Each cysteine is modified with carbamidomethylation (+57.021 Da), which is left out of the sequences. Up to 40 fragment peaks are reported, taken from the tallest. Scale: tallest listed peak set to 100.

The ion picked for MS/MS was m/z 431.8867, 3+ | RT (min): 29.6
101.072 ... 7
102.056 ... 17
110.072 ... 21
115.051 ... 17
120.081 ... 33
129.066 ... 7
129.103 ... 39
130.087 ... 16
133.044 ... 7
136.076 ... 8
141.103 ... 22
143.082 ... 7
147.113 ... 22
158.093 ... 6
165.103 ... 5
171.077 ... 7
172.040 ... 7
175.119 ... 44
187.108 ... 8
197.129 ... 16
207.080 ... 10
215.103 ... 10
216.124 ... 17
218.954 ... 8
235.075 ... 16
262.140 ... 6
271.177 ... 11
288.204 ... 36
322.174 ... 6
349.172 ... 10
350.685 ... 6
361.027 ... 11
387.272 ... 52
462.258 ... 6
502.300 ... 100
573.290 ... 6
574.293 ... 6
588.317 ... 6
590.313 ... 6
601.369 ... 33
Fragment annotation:
m/z 175.119: y(1)+ +R
m/z 288.204: y(2)+ +L
m/z 387.272: y(3)+ +V
m/z 502.300: y(4)+ +D
m/z 601.369: y(5)+ +V
m/z 235.075: b(2)+ +M[Oxidation]S
m/z 158.093: y(1)-NH3+
m/z 271.177: y(2)-NH3+
m/z 171.077: b(2)-CH4SO+
m/z 207.080: a(2)+
m/z 187.108: internal-VD-CO
m/z 215.103: internal-VD
m/z 102.056: Imm-E
Matches:
1. M[Oxidation]SSEK[GG]VDVLR (confident, 99%)
Modifications: oxidation on M1 and a diglycine remnant of ubiquitin on K5 | Mass error: -0.9 ppm | Intensity explained: 52% | Bond coverage: 6 of 9 | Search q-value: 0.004 | Protein: Cystathionine beta-synthase (CBS, P35520) | Protein positions: 173-182 | Protein's organism: Homo sapiens

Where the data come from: organism=Homo sapiens. The peptides result from digestion with trypsin. Acquisition details: instrument Q Exactive, fragmentation HCD.